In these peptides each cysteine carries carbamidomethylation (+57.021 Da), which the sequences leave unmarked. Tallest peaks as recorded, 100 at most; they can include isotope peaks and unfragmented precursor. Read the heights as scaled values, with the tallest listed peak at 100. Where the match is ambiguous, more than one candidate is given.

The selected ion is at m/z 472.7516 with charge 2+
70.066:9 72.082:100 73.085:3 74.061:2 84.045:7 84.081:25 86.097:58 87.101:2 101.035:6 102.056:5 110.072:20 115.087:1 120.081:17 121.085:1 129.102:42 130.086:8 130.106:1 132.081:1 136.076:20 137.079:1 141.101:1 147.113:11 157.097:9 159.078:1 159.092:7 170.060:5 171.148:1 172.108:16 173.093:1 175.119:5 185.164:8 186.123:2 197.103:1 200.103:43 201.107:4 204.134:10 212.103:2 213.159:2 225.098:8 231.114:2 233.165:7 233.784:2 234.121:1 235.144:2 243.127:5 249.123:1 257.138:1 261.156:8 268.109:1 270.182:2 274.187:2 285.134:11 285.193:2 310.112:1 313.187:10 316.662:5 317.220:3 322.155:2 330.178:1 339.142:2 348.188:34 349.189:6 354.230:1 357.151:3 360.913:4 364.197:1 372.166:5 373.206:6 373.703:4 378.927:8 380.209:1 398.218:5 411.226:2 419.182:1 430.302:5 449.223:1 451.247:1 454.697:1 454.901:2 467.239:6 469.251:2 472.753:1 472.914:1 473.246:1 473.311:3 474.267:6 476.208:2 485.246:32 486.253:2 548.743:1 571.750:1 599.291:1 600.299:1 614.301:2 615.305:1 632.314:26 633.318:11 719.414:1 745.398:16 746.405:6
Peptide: [Carbamyl]-GVLFHSGGK
How sure: 99%
Mods: carbamylation on the N-terminus | Chemical formula: C42H65N13O12 | Matched intensity: 79% | Neutral mass: 943.489 Da
Assigned peaks: V immonium (72.082), V immonium 13C (73.085), K-NH3 immonium (84.081), L/I immonium (86.097), L/I immonium 13C (87.101), b1 (101.035), H immonium (110.072), F immonium (120.081), F immonium 13C (121.085), y1-H2O (129.102), y1-NH3 (130.086), y1-H2O 13C (130.106), y1 (147.113), a2 (172.108), VL-CO internal (185.164), y2-H2O (186.123), HS-CO internal (197.103), b2 (200.103), b2 13C (201.107), y2 (204.134), VL internal (213.159), HS internal (225.098), y5-H2O++ (234.121), y5++ (243.127), FH-CO internal (257.138), y3 (261.156), FH internal (285.134), a3 (285.193), b3 (313.187), y6++ (316.662), y4-H2O (330.178), HSGG internal (339.142), y4 (348.188), y4 13C (349.189), y7-H2O++ (364.197), FHS internal (372.166), y7++ (373.206), LFH internal (398.218), y5-H2O (467.239), p++ (472.753), y5 (485.246), y5 13C (486.253), y6-H2O (614.301), y6-H2O 13C (615.305), y6 (632.314), y6 13C (633.318), y7 (745.398), y7 13C (746.405)

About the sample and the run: organism=Homo sapiens. Sample conditions: material: lung tissue; clinical group: adjacent non-tumor lung; method: label-free LC-MS/MS, Q Exactive, basic reversed-phase fractionation; fraction: bRPLC fraction 02. Proteins were subjected to digestion with trypsin. Peptides were fragmented with HCD.